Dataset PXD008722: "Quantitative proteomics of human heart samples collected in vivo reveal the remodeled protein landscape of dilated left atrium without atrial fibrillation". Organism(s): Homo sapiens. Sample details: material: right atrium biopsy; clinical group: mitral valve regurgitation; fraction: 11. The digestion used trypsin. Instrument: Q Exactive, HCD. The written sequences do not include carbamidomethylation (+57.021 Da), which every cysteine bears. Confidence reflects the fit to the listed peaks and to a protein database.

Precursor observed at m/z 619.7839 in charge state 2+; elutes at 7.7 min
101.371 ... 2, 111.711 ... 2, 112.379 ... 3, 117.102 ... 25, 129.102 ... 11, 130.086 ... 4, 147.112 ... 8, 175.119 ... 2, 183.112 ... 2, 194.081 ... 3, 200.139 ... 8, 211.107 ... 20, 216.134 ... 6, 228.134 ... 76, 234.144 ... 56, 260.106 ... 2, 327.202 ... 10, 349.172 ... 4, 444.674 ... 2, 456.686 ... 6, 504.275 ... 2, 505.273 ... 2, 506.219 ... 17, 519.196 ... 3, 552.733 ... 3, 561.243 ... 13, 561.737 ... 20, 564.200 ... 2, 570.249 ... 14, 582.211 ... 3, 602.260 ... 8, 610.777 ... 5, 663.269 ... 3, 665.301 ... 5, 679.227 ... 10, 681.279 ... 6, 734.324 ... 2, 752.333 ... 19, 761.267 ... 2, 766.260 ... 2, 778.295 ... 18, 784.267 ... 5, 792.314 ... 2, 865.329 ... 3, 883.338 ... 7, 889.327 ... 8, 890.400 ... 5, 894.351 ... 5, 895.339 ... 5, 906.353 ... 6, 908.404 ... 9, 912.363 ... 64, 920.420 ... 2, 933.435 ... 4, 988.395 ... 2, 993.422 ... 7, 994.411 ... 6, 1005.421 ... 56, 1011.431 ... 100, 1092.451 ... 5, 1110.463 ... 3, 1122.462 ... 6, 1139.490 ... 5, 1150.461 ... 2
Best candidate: VQVCSCRN(+0.98)SK (confidence 99%)
Elemental formula: C47H83N17O18S2; Calculated monoisotopic mass: 1237.5543 Da; Precursor error: -0.9 ppm; Bonds covered: 9 of 9; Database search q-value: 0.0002; Protein: Cadherin-13 (CDH13, P55290); Location: 677-686; Species: Homo sapiens; Precursor neutral mass: 1237.553 Da
Identified fragments:
| m/z | ion |
|---|---|
| 129.102 | y1-H2O |
| 130.086 | y1-NH3 |
| 147.112 | y1 |
| 200.139 | a2 |
| 211.107 | b2-NH3 |
| 216.134 | y2-H2O |
| 228.134 | b2 |
| 234.144 | y2 |
| 260.106 | internal VC |
| 327.202 | b3 |
| 349.172 | y3 |
| 456.686 | y7++ |
| 505.273 | y4 |
| 506.219 | y8++ |
| 519.196 | internal SCRN(+0.98) |
| 561.243 | y9-H2O++ |
| 561.737 | y9-NH3++ |
| 564.200 | internal CSCR |
| 570.249 | y9++ |
| 610.777 | parent-H2O++ |
| 665.301 | y5 |
| 734.324 | y6-H2O |
| 752.333 | y6 |
| 890.400 | b7 |
| 894.351 | y7-H2O |
| 895.339 | y7-NH3 |
| 912.363 | y7 |
| 988.395 | b8-NH3 |
| 993.422 | y8-H2O |
| 994.411 | y8-NH3 |
| 1005.421 | b8 |
| 1011.431 | y8 |
| 1092.451 | b9 |
| 1122.462 | y9-NH3 |
| 1139.490 | y9 |